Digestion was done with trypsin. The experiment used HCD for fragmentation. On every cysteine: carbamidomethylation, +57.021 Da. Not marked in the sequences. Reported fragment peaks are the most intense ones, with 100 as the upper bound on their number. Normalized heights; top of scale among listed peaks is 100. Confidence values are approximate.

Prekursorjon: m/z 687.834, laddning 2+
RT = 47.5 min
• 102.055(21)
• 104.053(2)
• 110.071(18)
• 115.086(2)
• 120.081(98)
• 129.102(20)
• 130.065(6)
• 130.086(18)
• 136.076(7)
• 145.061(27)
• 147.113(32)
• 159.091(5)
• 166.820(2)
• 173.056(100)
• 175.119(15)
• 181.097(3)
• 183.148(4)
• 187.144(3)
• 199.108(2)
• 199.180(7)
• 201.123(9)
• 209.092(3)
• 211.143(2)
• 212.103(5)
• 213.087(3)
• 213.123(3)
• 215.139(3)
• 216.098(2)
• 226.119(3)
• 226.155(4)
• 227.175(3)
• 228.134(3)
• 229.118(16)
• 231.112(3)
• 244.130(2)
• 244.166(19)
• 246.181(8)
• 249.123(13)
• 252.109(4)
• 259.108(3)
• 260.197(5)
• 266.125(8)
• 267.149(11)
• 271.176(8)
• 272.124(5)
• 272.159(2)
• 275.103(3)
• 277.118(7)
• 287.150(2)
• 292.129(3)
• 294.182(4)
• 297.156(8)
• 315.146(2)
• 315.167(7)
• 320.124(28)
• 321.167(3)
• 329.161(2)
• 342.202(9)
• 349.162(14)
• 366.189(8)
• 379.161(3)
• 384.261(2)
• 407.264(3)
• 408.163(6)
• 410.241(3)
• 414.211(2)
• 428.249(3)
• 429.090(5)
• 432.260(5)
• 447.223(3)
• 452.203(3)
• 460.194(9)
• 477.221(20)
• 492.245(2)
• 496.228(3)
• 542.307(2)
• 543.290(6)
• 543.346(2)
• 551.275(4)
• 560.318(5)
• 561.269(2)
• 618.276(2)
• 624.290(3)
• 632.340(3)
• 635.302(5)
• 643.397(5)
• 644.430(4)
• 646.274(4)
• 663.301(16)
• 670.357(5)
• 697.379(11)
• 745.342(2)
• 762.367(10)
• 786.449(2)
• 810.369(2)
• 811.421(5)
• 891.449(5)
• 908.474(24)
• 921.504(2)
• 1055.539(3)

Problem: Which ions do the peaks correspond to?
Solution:
147.11: y1 +K
246.18: y2 +V
432.26: y3 +W
560.32: y4 +Q
697.38: y5 +H
811.42: y6 +N
908.47: y7 +P
1055.54: y8 +F
173.06: b1 +(carb)-E
320.12: b2 +F
129.10: y1-H2O
130.09: y1-NH3
542.31: y4-H2O
543.29: y4-NH3
891.45: y7-NH3
145.06: a1
292.13: a2
212.10: internal PN
252.11: internal NH
266.13: internal HQ
287.15: internal QW-CO
315.15: internal QW
349.16: internal PNH
414.21: internal QWV
452.20: internal HQW
477.22: internal PNHQ
496.23: internal FPNH
551.28: internal HQWV
663.30: internal PNHQW
762.37: internal PNHQWV
102.06: immonium E
110.07: immonium H
120.08: immonium F
159.09: immonium W

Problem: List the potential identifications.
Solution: (carb)-EFFPNHQWVK 99%

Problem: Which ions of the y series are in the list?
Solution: y1, y2, y3, y4, y5, y6, y7 and y8.

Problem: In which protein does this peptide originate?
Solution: Tyrosine-protein phosphatase non-receptor type 1 (PTPN1, P18031), residues 326 to 335.

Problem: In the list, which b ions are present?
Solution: b1 and b2.